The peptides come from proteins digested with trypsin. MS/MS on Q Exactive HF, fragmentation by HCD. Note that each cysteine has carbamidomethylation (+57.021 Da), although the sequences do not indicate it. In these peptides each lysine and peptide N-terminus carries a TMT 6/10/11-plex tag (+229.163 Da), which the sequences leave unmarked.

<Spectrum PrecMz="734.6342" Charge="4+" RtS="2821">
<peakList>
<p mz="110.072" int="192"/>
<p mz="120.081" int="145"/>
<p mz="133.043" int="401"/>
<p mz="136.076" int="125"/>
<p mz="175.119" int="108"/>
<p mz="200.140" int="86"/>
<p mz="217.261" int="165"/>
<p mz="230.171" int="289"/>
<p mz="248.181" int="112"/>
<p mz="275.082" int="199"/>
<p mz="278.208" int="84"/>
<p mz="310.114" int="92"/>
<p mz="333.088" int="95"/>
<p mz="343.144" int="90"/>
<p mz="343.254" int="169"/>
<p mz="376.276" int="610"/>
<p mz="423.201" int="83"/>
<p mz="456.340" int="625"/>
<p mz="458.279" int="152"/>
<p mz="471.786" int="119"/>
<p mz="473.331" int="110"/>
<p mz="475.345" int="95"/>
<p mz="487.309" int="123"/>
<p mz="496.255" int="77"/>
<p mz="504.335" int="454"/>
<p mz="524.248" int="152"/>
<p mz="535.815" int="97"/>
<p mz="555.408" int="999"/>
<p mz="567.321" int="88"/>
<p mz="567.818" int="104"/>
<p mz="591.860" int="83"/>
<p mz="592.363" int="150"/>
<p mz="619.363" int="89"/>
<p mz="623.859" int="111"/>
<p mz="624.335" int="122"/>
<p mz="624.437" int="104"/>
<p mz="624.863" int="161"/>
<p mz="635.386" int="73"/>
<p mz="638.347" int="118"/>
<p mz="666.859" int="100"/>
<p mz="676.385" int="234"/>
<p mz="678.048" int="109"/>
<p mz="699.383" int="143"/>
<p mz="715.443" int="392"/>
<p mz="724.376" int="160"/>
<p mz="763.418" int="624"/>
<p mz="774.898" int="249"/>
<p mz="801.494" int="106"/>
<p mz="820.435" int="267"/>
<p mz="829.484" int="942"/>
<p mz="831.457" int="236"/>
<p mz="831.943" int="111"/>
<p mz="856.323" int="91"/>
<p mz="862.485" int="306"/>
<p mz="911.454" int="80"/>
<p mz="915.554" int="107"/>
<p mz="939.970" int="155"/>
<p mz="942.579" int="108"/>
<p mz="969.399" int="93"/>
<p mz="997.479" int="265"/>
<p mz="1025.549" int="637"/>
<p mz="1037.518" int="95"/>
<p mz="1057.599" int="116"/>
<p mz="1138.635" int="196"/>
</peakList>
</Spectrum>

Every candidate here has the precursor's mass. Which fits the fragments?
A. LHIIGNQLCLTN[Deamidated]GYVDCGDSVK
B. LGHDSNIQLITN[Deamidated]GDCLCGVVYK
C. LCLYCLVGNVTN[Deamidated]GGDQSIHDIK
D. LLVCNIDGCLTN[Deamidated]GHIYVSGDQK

Candidate D: LLVCNIDGCLTN[Deamidated]GHIYVSGDQK. Matched b and y ions by option: 3 for A, 2 for B, 2 for C and 22 for D.

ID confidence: 98%
Interpreted peaks: 376.276 (y1+); 504.335 (y2+); 619.363 (y3+); 676.385 (y4+); 763.418 (y5+); 862.485 (y6+); 1025.549 (y7+); 1138.635 (y8+); 638.347 (y9++); 666.859 (y10++); 724.376 (y11++); 774.898 (y12++); 911.454 (y14++); 939.970 (y15++); 997.479 (y16++); 343.254 (b1+); 456.340 (b2+); 555.408 (b3+); 715.443 (b4+); 829.484 (b5+); 1057.599 (b7+); 1037.518 (b16++); 487.309 (y2-NH3+); 275.082 (internal CN); 310.114 (internal N[Deamidated]GH); 333.088 (internal DGC); 423.201 (internal N[Deamidated]GHI); 110.072 (imm(H)); 133.043 (imm(C(cam))); 136.076 (imm(Y)); 230.171 (intact tag)